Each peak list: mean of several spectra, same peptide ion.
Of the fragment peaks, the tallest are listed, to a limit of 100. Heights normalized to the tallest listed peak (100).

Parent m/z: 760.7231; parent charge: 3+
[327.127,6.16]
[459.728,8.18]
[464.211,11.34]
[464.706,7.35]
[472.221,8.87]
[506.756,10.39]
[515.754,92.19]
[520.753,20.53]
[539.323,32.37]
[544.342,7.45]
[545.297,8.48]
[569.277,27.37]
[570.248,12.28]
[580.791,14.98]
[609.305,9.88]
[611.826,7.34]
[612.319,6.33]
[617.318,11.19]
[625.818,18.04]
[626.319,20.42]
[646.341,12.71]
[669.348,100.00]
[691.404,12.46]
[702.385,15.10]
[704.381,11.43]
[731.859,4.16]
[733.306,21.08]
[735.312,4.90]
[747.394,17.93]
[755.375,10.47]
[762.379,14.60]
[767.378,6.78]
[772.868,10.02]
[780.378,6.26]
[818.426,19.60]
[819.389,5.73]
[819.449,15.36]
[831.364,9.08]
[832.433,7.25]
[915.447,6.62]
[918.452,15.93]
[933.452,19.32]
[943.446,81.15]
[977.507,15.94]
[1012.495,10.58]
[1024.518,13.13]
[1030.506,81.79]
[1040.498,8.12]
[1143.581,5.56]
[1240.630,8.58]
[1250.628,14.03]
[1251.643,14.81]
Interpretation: YYDKYPLPPLPDATTDLAAR
Certainty: high
Could also be: none in contention
Modifications: none
Calculated monoisotopic mass: 2279.1474 Da
Backbone bonds with an ion: 12 of 19
Fragment ions:
ion	m/z
b(2)	327.127
b(7)(2+)	472.221
y(10)-H2O(2+)	506.756
y(10)(2+)	515.754
b(8)(2+)	520.753
y(5)	545.297
b(9)(2+)	569.277
b(4)	570.248
y(12)-H2O(2+)	611.826
y(12)-NH3(2+)	612.319
b(10)(2+)	625.818
b(10)(2+) iso1	626.319
y(6)	646.341
y(13)(2+)	669.348
b(12)(2+)	731.859
b(5)	733.306
y(7)	747.394
b(13)(2+)	767.378
y(8)	818.426
y(9)-H2O	915.447
y(9)	933.452
b(7)	943.446
y(18)(2+)	977.507
y(10)-H2O	1012.495
y(10)	1030.506
b(8)	1040.498
y(11)	1143.581
y(12)	1240.630
b(10)	1250.628
b(10) iso1	1251.643

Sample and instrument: The origin of the sample is Zea mays. Precursors were fragmented using CID.